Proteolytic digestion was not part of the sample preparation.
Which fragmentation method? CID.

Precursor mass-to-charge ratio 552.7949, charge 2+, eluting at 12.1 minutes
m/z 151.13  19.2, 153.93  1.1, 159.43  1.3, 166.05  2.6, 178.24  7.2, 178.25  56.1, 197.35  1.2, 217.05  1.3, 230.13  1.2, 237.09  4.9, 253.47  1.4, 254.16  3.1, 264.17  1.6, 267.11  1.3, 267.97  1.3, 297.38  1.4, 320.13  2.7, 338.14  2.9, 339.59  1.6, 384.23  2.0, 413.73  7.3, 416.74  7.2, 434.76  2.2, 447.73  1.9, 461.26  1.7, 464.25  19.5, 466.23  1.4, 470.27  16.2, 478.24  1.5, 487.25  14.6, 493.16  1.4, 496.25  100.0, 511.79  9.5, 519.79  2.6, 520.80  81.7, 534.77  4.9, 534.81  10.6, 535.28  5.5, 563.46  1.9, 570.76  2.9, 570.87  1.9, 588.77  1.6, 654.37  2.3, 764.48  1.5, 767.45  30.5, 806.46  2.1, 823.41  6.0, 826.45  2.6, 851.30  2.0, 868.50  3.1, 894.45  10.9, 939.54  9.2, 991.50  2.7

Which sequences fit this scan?
IPANRSKTAM(ox)
Conf.: 99%
Close rivals: -

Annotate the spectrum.
y1 166.05, y2 237.09, y3 338.14, y4 466.23, y7 823.41, y8 894.45, y8++ 447.73, y9 991.50, y9++ 496.25, b7 767.45, b7++ 384.23, b8 868.50, b8++ 434.76, b9 939.54, b9++ 470.27, y3-H2O 320.13, y9-CH4SO++ 464.25, y9-H2O++ 487.25, b3-H2O 264.17, b9-H2O++ 461.26, p-CH4SO++ 520.80

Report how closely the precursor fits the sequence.
The expected m/z is 552.7951, making the error -0.4 ppm.

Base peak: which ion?
Ion y9++ is the peak at m/z 496.25: the last 9 residues (PANRSKTAM), charge 2+.

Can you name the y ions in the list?
y1, y2, y3, y4, y7, y8 and y9.

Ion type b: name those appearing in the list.
b7, b8 and b9.